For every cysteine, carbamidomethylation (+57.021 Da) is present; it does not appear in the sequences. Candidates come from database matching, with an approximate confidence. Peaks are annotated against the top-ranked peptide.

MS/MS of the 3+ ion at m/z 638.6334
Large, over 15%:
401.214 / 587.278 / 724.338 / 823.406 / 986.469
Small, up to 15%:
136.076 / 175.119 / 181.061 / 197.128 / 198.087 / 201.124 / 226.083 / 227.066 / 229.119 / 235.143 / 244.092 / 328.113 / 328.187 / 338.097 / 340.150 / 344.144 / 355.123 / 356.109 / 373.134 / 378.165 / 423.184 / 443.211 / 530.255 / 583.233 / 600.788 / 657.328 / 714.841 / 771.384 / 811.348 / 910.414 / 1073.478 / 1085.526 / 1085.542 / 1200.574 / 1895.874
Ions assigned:
y1 +R	175.119
y3 +PE	401.214
y4 +E	530.255
y5 +G	587.278
y6 +H	724.338
y7 +V	823.406
y8 +Y	986.469
y9 +V	1085.542
y10 +D	1200.574
y10^2	600.788
y11^2 +L	657.328
y12^2 +D	714.841
y13^2 +L	771.384
b2 +QD	244.092
b3 +E	373.134
b2-H2O	226.083
b2-NH3	227.066
b3-H2O	355.123
b3-NH3	356.109
b5-H2O	583.233
b7-H2O	811.348
b8-H2O	910.414
b9-H2O	1073.478
LD-CO internal	201.124
LD internal	229.119
LDV internal	328.187
DLD internal	344.144
DVY internal	378.165
DLDV internal	443.211
immonium Y	136.076
Peptide: QDELDLDVYVHGEPER (99%)
PTMs: none | Elemental formula: C82H124N22O31 | Monoisotopic mass: 1912.8803 Da | Precursor error: -1.0 ppm | Matched intensity: 90% | Cleavages seen: 13 of 15 | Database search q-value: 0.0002 | Cleavage: one end was not made by the enzyme

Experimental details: The sample originates from Verticillium dahliae JR2. Conditions of this sample: strain: JR2; material: mycelium; medium: simulated xylem medium; time: 2 days; extract: GFP pull-down eluate. Digest: trypsin. What were the spectra measured on? Q Exactive HF. Charge deconvolution was applied to those fragments whose charge was readable.